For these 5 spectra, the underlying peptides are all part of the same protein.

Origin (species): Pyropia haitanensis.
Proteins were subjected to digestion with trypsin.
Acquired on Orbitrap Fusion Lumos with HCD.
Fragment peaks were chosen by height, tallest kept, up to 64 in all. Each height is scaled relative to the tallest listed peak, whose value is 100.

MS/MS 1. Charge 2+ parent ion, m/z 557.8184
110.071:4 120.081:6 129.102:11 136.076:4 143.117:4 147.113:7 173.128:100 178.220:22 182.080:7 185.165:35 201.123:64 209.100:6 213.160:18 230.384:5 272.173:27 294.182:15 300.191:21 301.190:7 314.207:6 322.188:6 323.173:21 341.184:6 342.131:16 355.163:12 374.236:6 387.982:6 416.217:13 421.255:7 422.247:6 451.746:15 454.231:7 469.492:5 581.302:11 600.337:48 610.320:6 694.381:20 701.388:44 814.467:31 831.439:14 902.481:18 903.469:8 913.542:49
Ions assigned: {"147.113": "y_1", "294.182": "y_2", "581.302": "y_5", "694.381": "y_6", "831.439": "y_7", "416.217": "y_7^2", "902.481": "y_8", "451.746": "y_8^2", "213.160": "b_2", "421.255": "b_4", "129.102": "y_1-H2O", "185.165": "a_2", "322.188": "int AHL", "110.071": "Imm-H", "120.081": "Imm-F"}
Proposed peptide: LVAHLASEFK (almost certain, 99%)
Probable co-eluting peptide: TVVLTPEQVK, charge 2, m/z 557.33; its peaks: b_2 201.123, b_3 300.191, y_5 600.337, y_6 701.388, y_7 814.467, y_8 913.542

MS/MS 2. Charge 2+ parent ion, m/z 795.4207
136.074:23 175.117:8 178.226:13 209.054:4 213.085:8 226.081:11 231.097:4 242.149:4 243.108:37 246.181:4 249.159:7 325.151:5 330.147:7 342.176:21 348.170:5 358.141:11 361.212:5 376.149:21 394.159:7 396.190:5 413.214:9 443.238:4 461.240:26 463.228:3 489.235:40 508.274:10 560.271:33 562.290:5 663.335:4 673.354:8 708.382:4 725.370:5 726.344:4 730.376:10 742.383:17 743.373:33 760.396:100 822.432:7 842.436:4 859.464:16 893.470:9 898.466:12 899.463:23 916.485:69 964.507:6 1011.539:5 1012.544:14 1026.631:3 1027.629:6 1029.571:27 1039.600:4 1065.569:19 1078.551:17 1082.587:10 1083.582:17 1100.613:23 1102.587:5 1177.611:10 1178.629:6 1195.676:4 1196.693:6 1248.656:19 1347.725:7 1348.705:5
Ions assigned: {"246.181": "y_2", "361.212": "y_3", "508.274": "y_4", "708.382": "y_6", "822.432": "y_7", "893.470": "y_8", "964.507": "y_9", "1078.551": "y_10", "1177.611": "y_11", "1248.656": "y_12", "1347.725": "y_13", "243.108": "b_2", "342.176": "b_3", "413.214": "b_4", "226.081": "b_2-NH3", "325.151": "b_3-NH3", "396.190": "b_4-NH3", "461.240": "int VFDV"}
Proposed peptide: NQVAVNAANTVFDVK (almost certain, 99%)

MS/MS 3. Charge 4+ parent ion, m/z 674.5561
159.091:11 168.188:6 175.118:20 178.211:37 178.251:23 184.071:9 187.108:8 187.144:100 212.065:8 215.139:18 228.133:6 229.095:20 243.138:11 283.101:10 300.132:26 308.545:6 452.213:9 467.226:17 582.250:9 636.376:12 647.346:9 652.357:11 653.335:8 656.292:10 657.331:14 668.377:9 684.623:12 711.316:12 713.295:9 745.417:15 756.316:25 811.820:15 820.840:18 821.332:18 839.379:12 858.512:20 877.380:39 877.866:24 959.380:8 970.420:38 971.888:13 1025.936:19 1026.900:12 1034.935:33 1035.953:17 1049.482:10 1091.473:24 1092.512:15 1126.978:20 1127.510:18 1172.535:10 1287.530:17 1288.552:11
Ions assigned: {"175.118": "y_1", "467.226": "y_3", "582.250": "y_4", "839.379": "y_6", "1287.530": "y_10", "756.316": "y_12^2", "820.840": "y_13^2", "877.380": "y_14^2", "970.420": "y_15^2", "1034.935": "y_16^2", "1091.473": "y_17^2", "1126.978": "y_18^2", "215.139": "b_2", "811.820": "y_13-H2O^2", "1025.936": "y_16-H2O^2", "1288.552": "y_21-H2O^2", "187.144": "a_2", "228.133": "int IN", "229.095": "int NN", "300.132": "int NNA", "159.091": "Imm-W"}
Proposed peptide: TINNALEWLESHDMSDKEDYER (almost certain, 99%)

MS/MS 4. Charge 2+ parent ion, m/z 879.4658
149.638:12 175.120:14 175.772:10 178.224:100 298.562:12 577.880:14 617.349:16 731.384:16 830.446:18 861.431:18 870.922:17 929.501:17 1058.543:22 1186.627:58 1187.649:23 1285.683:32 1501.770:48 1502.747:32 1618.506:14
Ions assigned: {"175.120": "y_1", "617.349": "y_5", "731.384": "y_6", "830.446": "y_7", "1186.627": "y_10", "1285.683": "y_11", "1501.770": "y_13"}
Proposed peptide: KQSEVQEVVNPIMTR (almost certain, 99%)

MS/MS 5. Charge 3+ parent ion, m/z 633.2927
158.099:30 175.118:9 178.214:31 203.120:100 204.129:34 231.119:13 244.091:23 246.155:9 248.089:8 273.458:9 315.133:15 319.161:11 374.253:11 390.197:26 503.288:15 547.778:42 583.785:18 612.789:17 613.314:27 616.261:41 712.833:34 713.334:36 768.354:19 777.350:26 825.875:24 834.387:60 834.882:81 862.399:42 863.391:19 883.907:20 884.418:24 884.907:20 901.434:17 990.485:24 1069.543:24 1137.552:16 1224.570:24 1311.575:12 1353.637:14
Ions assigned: {"175.118": "y_1", "246.155": "y_2", "374.253": "y_3", "503.288": "y_4", "862.399": "y_7", "990.485": "y_8", "1137.552": "y_9", "1224.570": "y_10", "612.789": "y_10^2", "1353.637": "y_11", "712.833": "y_12^2", "777.350": "y_13^2", "834.387": "y_14^2", "883.907": "y_15^2", "231.119": "b_2", "768.354": "y_13-H2O^2", "825.875": "y_14-NH3^2", "203.120": "a_2", "244.091": "int NE", "713.334": "y_12^2 M+1", "834.882": "y_14^2 M+1"}
Proposed peptide: MVNEAESFKDEDEKAR (almost certain, 99%)

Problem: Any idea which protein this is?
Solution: Heat shock protein 70-2 (HSP70-2, V9VFS4).

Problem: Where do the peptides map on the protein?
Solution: NQVAVNAANTVFDVK (57-71), LVAHLASEFK (243-252), MVNEAESFKDEDEKAR (524-539), TINNALEWLESHDMSDKEDYER (580-601), KQSEVQEVVNPIMTR (602-616).

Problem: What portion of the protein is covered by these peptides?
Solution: covered=78; length=668 residues; coverage=12%